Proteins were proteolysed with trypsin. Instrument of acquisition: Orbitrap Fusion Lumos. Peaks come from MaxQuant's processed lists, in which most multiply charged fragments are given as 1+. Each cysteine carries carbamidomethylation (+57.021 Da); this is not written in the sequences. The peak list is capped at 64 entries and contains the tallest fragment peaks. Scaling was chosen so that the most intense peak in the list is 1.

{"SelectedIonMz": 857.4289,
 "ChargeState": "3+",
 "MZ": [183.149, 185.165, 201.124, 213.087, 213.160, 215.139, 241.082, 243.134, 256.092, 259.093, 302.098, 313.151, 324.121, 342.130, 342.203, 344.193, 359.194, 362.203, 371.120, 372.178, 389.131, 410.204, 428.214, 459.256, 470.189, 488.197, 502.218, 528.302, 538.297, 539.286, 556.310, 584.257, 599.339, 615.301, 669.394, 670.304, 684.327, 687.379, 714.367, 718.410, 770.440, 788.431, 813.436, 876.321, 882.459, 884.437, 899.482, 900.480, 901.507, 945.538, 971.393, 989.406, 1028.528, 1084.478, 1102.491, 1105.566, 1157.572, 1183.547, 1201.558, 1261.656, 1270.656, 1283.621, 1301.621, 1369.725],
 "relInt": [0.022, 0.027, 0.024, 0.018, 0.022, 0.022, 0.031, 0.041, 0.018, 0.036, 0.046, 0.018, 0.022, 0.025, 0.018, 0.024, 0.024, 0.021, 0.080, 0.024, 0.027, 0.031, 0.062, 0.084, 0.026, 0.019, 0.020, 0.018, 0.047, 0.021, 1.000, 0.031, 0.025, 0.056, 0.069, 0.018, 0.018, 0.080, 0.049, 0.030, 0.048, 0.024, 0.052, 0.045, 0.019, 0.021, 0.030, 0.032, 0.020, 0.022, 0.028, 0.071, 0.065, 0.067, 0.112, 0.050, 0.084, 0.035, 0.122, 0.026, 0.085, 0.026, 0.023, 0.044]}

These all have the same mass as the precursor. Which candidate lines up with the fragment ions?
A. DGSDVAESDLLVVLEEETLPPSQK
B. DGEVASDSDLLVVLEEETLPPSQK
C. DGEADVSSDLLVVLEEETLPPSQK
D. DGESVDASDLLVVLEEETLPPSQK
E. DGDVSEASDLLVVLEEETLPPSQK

D fits best.

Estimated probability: 0.99
Peak annotations: int. LV-CO 185.165 | int. LV 213.160 | int. TL 215.139 | int. EE-H2O 241.082 | int. LE 243.134 | int. EE 259.093 | b3 302.098 | int. PSQ 313.151 | int. DLL 342.203 | y3-H2O 344.193 | y3 362.203 | b4-H2O 371.120 | int. LEE 372.178 | b4 389.131 | int. PPSQ 410.204 | y4 459.256 | b5-H2O 470.189 | b5 488.197 | y5-H2O 538.297 | y5-NH3 539.286 | y5 556.310 | y6 669.394 | y7 770.440 | b9 876.321 | y8-NH3 882.459 | y8 899.482 | y8 iso1 900.480 | b10-H2O 971.393 | b10 989.406 | y9 1028.528 | b11-H2O 1084.478 | b11 1102.491 | y10 1157.572 | b12-H2O 1183.547 | b12 1201.558 | y11 1270.656 | y12 1369.725